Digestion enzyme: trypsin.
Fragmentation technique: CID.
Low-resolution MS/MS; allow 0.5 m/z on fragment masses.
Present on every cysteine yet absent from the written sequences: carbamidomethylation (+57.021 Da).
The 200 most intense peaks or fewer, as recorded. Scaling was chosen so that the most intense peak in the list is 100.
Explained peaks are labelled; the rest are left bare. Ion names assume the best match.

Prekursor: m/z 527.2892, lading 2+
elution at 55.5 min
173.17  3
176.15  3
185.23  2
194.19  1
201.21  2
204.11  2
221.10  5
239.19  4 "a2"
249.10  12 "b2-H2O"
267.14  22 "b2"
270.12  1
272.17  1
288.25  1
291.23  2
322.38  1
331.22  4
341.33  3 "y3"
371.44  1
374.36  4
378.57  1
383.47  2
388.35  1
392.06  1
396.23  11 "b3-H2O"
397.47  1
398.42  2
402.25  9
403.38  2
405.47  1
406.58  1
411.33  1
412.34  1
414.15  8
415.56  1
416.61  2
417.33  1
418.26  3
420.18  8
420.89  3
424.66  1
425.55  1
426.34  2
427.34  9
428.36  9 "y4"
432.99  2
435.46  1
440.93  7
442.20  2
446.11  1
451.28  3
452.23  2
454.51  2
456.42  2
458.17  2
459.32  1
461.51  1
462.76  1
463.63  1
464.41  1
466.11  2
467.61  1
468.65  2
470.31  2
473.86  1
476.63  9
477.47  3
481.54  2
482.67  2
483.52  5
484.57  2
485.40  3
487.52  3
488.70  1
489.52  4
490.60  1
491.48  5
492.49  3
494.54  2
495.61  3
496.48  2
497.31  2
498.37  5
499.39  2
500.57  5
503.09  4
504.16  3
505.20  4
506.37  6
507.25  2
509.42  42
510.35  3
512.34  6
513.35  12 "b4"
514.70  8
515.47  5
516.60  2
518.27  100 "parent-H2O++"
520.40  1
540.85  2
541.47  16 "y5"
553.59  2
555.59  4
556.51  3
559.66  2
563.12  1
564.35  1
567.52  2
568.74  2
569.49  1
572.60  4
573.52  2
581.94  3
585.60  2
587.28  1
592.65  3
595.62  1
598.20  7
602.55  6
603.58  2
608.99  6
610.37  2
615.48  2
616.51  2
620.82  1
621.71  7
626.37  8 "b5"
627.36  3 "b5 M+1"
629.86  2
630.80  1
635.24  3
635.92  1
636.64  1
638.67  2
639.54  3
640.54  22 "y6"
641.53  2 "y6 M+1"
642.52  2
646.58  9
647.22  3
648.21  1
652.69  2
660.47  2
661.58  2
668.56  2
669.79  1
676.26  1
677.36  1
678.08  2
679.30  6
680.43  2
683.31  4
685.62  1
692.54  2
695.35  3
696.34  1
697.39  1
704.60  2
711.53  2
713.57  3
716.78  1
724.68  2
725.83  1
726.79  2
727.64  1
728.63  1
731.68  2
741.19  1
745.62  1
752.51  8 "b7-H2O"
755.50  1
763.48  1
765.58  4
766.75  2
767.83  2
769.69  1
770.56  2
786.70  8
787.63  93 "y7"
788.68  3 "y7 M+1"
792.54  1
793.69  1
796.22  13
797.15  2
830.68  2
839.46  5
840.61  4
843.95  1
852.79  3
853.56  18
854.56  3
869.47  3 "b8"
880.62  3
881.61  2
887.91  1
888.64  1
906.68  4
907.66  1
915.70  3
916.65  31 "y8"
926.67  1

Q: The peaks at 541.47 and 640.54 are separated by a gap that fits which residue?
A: The spacing of 99.07 matches valine (V), whose residue mass is 99.07.

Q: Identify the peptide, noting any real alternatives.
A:
* HEFVLSGVR[+10.0083] [almost certain, 99%]

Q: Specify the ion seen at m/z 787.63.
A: The annotation at m/z 787.63 is y7, which stands for the last 7 residues (FVLSGVR), charge 1+.

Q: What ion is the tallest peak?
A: The signal at m/z 518.27 is annotated parent-H2O++: the whole peptide after loss of water.

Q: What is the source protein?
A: Probable glycine dehydrogenase (decarboxylating) subunit 2 (gcvPB, A6QH79), residues 381 to 389.